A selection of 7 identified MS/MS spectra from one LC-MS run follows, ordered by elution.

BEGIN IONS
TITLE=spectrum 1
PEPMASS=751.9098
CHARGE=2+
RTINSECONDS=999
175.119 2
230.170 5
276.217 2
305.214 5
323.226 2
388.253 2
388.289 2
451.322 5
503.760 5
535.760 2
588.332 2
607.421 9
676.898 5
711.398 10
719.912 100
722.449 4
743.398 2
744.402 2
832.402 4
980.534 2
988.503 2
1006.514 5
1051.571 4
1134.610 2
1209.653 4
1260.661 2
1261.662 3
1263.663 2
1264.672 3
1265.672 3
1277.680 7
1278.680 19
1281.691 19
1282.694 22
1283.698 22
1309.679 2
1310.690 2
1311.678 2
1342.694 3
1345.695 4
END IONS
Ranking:
- [TMTpro]-M[Oxidation]AEEDRK[TMTpro] - probable, 90%
What each peak is: 451.322 y1 | 607.421 y2 | 722.449 y3 | 980.534 y5 | 1051.571 y6 | 588.332 b3-CH4SO | 832.402 b5-CH4SO | 988.503 b6-CH4SO | 719.912 p-CH4SO^2 | 743.398 p-NH3^2 | 305.214 tag ion

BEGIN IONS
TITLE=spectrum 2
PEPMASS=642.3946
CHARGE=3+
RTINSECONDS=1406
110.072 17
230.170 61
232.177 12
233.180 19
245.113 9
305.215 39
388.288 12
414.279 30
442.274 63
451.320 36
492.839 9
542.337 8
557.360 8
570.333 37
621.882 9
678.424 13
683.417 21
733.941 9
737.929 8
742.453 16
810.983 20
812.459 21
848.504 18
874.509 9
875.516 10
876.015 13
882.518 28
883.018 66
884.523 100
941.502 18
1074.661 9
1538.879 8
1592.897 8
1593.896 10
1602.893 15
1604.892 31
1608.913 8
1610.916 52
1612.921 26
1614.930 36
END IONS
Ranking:
- [TMTpro]-HQLEETK[TMTpro]K[TMTpro] - confident, 99%
What each peak is: 451.320 y1 | 492.839 y3^2 | 557.360 y4^2 | 621.882 y5^2 | 678.424 y6^2 | 742.453 y7^2 | 442.274 b1 | 570.333 b2 | 683.417 b3 | 812.459 b4 | 941.502 b5 | 737.929 b7^2 | 733.941 y7-NH3^2 | 414.279 a1 | 542.337 a2 | 110.072 immonium H | 305.215 tag ion

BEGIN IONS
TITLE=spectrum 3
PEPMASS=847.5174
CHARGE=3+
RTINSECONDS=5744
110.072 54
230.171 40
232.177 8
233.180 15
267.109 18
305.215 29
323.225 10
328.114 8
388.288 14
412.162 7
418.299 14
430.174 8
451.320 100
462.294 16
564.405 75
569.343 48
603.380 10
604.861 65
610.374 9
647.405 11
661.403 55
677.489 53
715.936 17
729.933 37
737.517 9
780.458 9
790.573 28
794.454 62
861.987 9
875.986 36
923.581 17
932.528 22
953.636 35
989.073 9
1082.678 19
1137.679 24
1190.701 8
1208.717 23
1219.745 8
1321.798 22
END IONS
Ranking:
- [TMTpro]-K[TMTpro]ADVDAIHEYLLLK[TMTpro] - confident, 99%
What each peak is: 451.320 y1 | 564.405 y2 | 677.489 y3 | 790.573 y4 | 953.636 y5 | 1082.678 y6 | 1219.745 y7 | 610.374 y7^2 | 737.517 b1 | 923.581 b3 | 462.294 b3^2 | 1137.679 b5 | 569.343 b5^2 | 1208.717 b6 | 604.861 b6^2 | 1321.798 b7 | 661.403 b7^2 | 729.933 b8^2 | 794.454 b9^2 | 875.986 b10^2 | 932.528 b11^2 | 989.073 b12^2 | 1190.701 b6-H2O | 267.109 internal HE | 412.162 internal HEY-H2O | 430.174 internal HEY | 110.072 immonium H | 305.215 tag ion

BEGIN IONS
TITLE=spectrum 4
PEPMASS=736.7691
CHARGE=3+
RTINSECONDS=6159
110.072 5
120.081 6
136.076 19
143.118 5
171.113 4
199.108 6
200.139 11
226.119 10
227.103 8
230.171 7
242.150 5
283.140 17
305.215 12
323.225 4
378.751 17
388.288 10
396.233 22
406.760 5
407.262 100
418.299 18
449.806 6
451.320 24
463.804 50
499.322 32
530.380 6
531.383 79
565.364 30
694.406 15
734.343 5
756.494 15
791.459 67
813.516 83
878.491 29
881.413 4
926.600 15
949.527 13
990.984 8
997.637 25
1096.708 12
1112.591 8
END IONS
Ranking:
- [TMTpro]-LLPQGLAVYASPENK[TMTpro] - confident, 99%
What each peak is: 451.320 y1 | 565.364 y2 | 694.406 y3 | 791.459 y4 | 396.233 y4^2 | 878.491 y5 | 949.527 y6 | 1112.591 y7 | 418.299 b1 | 531.383 b2 | 756.494 b4 | 813.516 b5 | 926.600 b6 | 997.637 b7 | 1096.708 b8 | 143.118 internal GL-CO | 171.113 internal GL | 199.108 internal PE-CO | 226.119 internal PQ | 227.103 internal PE | 242.150 internal GLA | 283.140 internal PQG | 136.076 immonium Y | 305.215 tag ion

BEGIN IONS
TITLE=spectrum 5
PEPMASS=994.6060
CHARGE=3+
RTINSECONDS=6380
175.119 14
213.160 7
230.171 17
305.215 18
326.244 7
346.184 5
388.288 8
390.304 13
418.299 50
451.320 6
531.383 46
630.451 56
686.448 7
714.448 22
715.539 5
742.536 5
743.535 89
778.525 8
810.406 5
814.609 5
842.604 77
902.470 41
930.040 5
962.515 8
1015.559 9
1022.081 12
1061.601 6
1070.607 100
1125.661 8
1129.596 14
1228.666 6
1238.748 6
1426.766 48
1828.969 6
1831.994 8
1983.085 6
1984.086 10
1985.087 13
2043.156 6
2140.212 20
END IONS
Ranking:
- [TMTpro]-LIVLVPPSK[TMTpro]PTVNIPSSATIGNR - confident, 99%
What each peak is: 175.119 y1 | 346.184 y3 | 902.470 y9 | 1015.559 y10 | 1129.596 y11 | 1228.666 y12 | 1426.766 y14 | 930.040 y15^2 | 2043.156 y17 | 1022.081 y17^2 | 2140.212 y18 | 1070.607 y18^2 | 418.299 b1 | 531.383 b2 | 630.451 b3 | 743.535 b4 | 842.604 b5 | 778.525 b9^2 | 1061.601 y18-H2O^2 | 390.304 a1 | 715.539 a4 | 814.609 a5 | 213.160 internal IV | 326.244 internal IVL | 714.448 internal PPSK[TMTpro] | 305.215 tag ion

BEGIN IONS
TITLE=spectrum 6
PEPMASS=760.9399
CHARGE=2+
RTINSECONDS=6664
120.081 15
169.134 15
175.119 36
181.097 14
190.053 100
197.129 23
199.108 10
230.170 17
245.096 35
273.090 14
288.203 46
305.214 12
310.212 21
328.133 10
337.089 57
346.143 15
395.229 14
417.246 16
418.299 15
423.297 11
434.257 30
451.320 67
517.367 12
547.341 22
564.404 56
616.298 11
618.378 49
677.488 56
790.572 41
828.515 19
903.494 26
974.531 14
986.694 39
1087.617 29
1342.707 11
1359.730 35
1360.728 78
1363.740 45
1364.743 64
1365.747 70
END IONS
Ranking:
- [TMTpro]-ELAPLFEELR - confident, 99%
What each peak is: 175.119 y1 | 288.203 y2 | 417.246 y3 | 903.494 y7 | 974.531 y8 | 1087.617 y9 | 434.257 b1 | 547.341 b2 | 618.378 b3 | 828.515 b5 | 616.298 internal PLFEE | 120.081 immonium F | 305.214 tag ion

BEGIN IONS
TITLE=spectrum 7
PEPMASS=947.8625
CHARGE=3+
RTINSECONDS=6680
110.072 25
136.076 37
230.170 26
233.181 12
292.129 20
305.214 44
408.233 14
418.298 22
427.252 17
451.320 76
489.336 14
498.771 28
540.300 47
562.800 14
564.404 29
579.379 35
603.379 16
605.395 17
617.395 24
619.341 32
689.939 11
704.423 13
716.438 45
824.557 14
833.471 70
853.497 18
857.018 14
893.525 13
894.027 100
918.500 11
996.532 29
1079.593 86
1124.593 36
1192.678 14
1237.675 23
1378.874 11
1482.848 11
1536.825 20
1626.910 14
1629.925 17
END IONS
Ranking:
- [TMTpro]-LAQSEYQLLADIIPEHHQK[TMTpro] - confident, 99%
What each peak is: 451.320 y1 | 579.379 y2 | 716.438 y3 | 853.497 y4 | 427.252 y4^2 | 1079.593 y6 | 540.300 y6^2 | 1192.678 y7 | 418.298 b1 | 489.336 b2 | 617.395 b3 | 704.423 b4 | 833.471 b5 | 996.532 b6 | 1124.593 b7 | 1237.675 b8 | 1536.825 b11 | 292.129 internal YQ | 110.072 immonium H | 136.076 immonium Y | 305.214 tag ion

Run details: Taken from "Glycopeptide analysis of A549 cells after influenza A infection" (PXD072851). Host proteins cross-linked to influenza A haemagglutinin were knocked down by siRNA in A549 cells, and the effect on the host proteome and on haemagglutinin glycosylation after infection was measured. Full proteome and glycopeptide-enriched samples were TMT-labelled, pooled and pre-fractionated before LC-MS/MS; these runs are full-proteome fractions of one TMT set. Recorded for this sample: organism: Homo sapiens; influenza A virus; strain: A549; material: cells; fraction: F13. Digestion was done with trypsin. Fragmentation: HCD.